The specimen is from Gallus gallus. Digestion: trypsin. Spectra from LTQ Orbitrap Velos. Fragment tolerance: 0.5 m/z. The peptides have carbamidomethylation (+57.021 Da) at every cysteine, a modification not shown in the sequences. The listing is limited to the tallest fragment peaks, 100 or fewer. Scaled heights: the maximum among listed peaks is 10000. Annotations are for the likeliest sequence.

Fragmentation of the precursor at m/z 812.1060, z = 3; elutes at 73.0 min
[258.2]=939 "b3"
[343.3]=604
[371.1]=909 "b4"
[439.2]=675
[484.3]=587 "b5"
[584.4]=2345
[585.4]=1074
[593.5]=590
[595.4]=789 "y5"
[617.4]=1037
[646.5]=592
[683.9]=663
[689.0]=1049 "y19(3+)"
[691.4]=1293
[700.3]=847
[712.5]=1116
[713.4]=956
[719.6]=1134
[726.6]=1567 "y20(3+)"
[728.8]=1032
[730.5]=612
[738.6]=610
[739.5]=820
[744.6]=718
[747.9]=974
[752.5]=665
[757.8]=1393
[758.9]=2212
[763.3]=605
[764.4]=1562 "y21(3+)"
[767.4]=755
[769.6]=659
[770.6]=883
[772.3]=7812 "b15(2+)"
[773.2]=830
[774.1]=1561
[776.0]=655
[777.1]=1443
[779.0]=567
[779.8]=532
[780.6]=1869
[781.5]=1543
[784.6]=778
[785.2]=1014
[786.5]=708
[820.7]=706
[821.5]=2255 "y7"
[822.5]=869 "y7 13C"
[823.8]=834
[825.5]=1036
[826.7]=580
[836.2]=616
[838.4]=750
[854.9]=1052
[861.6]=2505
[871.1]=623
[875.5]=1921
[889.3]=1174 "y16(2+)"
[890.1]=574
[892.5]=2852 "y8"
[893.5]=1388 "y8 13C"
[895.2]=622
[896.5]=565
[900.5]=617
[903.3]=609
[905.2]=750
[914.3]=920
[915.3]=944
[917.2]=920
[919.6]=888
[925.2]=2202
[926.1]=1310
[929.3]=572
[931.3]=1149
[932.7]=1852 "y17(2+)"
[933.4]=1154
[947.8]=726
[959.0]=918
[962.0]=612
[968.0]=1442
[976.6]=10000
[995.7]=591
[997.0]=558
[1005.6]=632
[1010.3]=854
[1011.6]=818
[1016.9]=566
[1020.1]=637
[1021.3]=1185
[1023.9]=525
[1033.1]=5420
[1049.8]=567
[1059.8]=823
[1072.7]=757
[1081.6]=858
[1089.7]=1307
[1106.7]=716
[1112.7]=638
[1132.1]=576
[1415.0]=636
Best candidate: SGLLISSEKEGLSLKAPEYGVEK (fairly confident)
Mods: none; Calculated monoisotopic mass: 2433.3003 Da; Explained intensity: 22%; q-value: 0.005; Source protein: Vitellogenin 3 (VTG3, A0A8V0ZF17); Organism: Gallus gallus